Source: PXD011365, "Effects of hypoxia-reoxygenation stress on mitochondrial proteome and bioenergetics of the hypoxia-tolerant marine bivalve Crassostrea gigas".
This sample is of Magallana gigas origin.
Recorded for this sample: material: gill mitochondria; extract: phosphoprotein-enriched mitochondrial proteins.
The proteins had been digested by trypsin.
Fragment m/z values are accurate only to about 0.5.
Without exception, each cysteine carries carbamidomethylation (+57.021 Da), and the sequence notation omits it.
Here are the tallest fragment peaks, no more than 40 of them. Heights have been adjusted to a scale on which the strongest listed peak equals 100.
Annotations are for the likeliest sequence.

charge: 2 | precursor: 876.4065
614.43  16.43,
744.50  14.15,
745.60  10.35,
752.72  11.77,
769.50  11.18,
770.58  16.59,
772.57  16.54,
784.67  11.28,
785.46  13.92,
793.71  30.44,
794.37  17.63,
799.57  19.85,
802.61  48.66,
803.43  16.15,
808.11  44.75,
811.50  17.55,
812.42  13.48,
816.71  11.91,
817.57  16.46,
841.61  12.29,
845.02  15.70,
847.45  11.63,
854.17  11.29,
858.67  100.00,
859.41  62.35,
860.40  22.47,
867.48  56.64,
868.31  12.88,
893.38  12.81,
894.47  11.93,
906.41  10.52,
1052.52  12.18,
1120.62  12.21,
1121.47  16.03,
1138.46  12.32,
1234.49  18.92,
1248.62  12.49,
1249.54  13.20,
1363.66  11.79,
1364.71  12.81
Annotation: 893.38 is y9, 1138.46 is y12, 614.43 is b6, 859.41 is b9, 1120.62 is b12, 1248.62 is b13, 1363.66 is b14, 1121.47 is y12-NH3, 867.48 is p-H2O 2+, 860.40 is b9 isotope
Candidate: LVNDTASGTGGFQDPTAT (probable, 90%)
PTMs: none; Formula: C73H114N20O30; Theoretical neutral mass: 1750.8010 Da; Mass error: -1.4 ppm; Protein: EamA domain-containing protein (A0A8W8K4Q6); Location: 367-384; Measured neutral mass: 1750.798 Da